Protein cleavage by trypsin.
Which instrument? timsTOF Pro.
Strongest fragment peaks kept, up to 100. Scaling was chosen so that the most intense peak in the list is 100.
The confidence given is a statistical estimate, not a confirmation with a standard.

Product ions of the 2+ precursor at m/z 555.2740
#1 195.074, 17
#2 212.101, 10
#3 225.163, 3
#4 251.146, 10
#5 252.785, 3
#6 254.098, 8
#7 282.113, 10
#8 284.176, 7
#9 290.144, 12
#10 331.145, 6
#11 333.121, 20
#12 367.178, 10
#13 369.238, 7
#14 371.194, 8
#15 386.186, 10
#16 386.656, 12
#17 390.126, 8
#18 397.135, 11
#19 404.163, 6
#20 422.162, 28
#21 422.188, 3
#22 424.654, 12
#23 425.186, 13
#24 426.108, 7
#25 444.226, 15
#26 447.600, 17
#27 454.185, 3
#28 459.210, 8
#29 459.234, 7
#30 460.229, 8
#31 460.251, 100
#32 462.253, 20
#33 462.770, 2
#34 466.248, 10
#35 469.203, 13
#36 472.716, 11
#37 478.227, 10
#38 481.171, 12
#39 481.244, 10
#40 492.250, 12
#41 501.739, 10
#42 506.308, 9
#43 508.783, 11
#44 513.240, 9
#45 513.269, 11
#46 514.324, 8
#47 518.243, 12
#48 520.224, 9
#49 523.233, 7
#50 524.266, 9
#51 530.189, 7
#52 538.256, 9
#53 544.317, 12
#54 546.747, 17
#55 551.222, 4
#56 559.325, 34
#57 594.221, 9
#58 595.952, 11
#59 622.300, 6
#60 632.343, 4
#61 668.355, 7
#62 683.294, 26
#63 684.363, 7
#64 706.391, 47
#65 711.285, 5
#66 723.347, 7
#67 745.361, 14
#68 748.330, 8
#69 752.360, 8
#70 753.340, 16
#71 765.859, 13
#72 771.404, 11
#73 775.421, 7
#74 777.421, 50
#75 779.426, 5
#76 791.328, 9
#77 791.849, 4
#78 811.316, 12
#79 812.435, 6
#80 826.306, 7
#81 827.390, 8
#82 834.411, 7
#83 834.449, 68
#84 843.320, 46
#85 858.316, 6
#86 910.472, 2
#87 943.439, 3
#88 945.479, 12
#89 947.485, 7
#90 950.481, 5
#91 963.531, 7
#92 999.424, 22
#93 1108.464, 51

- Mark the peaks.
  460.251 [y4], 559.325 [y5], 706.391 [y6], 777.421 [y7], 834.449 [y8], 333.121 [b3], 404.163 [b4], 551.222 [b5], 945.479 [y9-NH3], 523.233 [a5]

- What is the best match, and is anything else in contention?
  {"M[+15.9949]QGAFVPSTR": "99%"}

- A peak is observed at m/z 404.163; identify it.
  m/z 404.163 is assigned as b4, that is, the first 4 residues (MQGA), charge 1+.

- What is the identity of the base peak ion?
  Peak m/z 460.251 -> y4: the last 4 residues (PSTR), charge 1+.

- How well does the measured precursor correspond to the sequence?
  Calculated m/z 555.2740 implies an error of -0.1 ppm.